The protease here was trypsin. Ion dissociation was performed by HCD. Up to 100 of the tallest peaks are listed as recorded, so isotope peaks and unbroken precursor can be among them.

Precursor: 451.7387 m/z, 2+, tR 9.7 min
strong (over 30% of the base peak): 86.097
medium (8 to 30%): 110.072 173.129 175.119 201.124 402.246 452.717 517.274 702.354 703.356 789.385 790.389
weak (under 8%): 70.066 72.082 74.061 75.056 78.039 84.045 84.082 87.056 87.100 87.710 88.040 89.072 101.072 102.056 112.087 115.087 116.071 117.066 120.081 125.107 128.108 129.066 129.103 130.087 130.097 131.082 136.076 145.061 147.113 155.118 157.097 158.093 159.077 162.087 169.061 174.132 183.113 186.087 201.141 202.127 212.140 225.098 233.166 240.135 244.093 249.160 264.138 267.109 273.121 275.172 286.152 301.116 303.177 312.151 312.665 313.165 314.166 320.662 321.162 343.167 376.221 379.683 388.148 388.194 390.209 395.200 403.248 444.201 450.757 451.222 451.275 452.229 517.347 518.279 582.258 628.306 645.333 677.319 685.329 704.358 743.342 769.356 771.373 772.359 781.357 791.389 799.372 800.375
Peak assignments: 72.082 is V immonium; 84.045 is Q-NH3 immonium; 86.097 is L/I immonium; 87.100 is L/I immonium 13C; 88.040 is D immonium; 101.072 is Q immonium; 112.087 is R-NH3 immonium; 117.066 is internal SG-CO; 145.061 is internal SG; 158.093 is y1-NH3; 173.129 is a2; 174.132 is a2 13C; 175.119 is y1; 183.113 is b2-H2O; 186.087 is internal GQ; 201.124 is b2; 202.127 is b2 13C; 240.135 is b3-H2O; 244.093 is internal QD; 273.121 is internal SGQ; 286.152 is y2-NH3; 301.116 is internal GQD; 303.177 is y2; 314.166 is y5-H2O^2; 343.167 is y6-NH3^2; 388.148 is internal SGQD; 395.200 is y7^2; 402.246 is y3; 403.248 is y3 13C; 517.274 is y4; 518.279 is y4 13C; 628.306 is y5-NH3; 645.333 is y5; 685.329 is y6-NH3; 702.354 is y6; 703.356 is y6 13C; 704.358 is y6 13C2; 771.373 is y7-H2O; 772.359 is y7-NH3; 789.385 is y7; 790.389 is y7 13C; 791.389 is y7 13C2
ID: LSGQDVQR
Conf.: secure, 99%
Modified residues: none | Formula: C36H63N13O14 | Theoretical neutral mass: 901.4617 Da | Bonds covered: 7 of 7